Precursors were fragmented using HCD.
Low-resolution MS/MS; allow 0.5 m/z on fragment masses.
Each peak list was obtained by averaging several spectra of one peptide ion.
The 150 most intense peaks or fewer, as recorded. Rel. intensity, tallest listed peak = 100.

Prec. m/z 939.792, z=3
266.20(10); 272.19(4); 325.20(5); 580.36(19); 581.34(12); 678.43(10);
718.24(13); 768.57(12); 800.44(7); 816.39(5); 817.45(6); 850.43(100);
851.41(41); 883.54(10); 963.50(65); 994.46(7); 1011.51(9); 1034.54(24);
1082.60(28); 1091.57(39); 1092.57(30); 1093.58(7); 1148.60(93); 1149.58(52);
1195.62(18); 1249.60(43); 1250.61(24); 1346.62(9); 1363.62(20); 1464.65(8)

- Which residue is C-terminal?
  It is arginine (R).

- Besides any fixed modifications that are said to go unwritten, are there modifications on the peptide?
  Yes, it has a heavy SILAC label on L4.

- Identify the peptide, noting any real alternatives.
  MKDL[Label:13C(6)]SSNTQALTGTNTGGAIDGVSTTDR
How sure: confident

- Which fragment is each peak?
  - y2-H2O, 272.19
- y6, 678.43
- y8, 850.43
- y8 13C, 851.41
- b8 or b18-H2O++, 883.54
- y9, 963.50
- b9-NH3, 994.46
- b9, 1011.51
- y10, 1034.54
- b10, 1082.60
- y11, 1091.57
- y11 13C, 1092.57
- y12, 1148.60
- y12 13C, 1149.58
- b11, 1195.62
- y13, 1249.60
- y13 13C, 1250.61
- y14-NH3, 1346.62
- y14, 1363.62
- y15, 1464.65

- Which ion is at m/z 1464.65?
  m/z 1464.65 is assigned as y15, that is, the last 15 residues (TNTGGAIDGVSTTDR), charge 1+.

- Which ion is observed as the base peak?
  The m/z 850.43 peak is y8, meaning the last 8 residues (DGVSTTDR), charge 1+.

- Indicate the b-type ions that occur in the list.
  b9, b10 and b11.

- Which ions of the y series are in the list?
  y6, y8, y9, y10, y11, y12, y13, y14 and y15.